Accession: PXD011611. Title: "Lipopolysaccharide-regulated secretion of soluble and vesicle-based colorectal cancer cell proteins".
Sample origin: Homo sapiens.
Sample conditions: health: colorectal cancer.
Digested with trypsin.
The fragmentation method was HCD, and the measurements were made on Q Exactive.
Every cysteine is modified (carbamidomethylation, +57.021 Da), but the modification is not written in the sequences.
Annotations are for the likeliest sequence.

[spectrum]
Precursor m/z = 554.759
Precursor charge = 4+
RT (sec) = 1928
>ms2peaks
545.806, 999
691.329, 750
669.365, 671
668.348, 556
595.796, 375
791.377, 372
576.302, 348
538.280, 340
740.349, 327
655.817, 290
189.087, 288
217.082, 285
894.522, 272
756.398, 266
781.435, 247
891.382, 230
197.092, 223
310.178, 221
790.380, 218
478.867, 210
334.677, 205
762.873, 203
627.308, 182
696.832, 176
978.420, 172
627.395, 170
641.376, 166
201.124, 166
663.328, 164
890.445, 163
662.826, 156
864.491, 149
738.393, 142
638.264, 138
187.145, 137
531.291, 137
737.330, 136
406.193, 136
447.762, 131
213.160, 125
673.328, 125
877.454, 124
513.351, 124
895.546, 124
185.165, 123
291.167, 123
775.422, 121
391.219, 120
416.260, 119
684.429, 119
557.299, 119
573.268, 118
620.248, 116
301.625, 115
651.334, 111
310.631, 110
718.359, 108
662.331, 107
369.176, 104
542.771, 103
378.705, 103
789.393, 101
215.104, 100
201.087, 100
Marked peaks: 310.631 is b5-H2O²⁺; 369.176 is b6²⁺; 538.280 is y9²⁺; 595.796 is y10²⁺; 620.248 is b5-H2O; 638.264 is b5; 662.331 is y5; 696.832 is y11²⁺; 737.330 is b6; 740.349 is y12²⁺; 775.422 is y6
Suggested sequence: KCM[+15.9949]TTVSW[+15.9949]DGDKLQCVQK
Chance of being right: 40%